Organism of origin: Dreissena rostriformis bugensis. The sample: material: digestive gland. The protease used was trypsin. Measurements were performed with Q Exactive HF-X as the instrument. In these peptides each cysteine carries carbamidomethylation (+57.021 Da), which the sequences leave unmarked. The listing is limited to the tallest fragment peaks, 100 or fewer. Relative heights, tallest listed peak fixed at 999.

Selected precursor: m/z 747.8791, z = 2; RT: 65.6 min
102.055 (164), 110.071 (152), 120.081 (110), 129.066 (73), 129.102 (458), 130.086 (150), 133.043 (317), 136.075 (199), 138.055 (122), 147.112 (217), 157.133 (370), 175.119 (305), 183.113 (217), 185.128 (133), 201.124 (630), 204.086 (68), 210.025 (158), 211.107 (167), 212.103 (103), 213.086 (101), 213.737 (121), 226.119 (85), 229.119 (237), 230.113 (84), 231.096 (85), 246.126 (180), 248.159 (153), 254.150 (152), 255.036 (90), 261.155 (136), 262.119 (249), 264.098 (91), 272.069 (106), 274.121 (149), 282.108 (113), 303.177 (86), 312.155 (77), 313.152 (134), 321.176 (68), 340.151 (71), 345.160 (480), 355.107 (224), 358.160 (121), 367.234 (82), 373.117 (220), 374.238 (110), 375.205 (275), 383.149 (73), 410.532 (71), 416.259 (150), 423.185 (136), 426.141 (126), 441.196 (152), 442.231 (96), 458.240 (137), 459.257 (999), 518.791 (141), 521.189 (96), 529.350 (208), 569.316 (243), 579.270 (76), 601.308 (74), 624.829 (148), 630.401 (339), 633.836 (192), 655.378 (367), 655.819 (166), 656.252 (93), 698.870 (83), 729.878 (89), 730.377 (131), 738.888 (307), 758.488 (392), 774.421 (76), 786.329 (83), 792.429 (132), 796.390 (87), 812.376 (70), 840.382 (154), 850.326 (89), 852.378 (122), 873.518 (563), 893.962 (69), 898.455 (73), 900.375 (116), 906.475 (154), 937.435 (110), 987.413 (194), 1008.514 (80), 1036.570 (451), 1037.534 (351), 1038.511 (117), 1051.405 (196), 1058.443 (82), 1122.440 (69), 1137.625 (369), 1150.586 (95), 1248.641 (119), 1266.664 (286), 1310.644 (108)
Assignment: AICIMNHPVPNTK
ID confidence: secure, 99%
Modified residues: only the fixed ones | Elemental formula: C64H107N19O18S2 | Calculated mass: 1493.7483 Da | Error: -3.1 ppm | Matched intensity: 33% | Bonds covered: 10 of 12 | Protein match: Rab GDP dissociation inhibitor (DPMN_121140, A0A9D4GSZ6) | Protein positions: 301-313 | Measured neutral mass: 1493.744 Da
Explained peaks: y1 = 147.112, y2 = 248.159, y4 = 459.257, y6 = 655.378, y7 = 792.429, y8 = 906.475, y9 = 1037.534, y10 = 1150.586, y11 = 1310.644, y11++ = 655.819, b2 = 185.128, b3 = 345.160, b4 = 458.240, b7 = 840.382, b8 = 937.435, y1-H2O = 129.102, y1-NH3 = 130.086, y4-NH3 = 442.231, y7-H2O = 774.421, a2 = 157.133, precursor-H2O++ = 738.888, int(PNT) = 313.152, int(MNH) = 383.149, Imm-H = 110.071, Imm-C(cam) = 133.043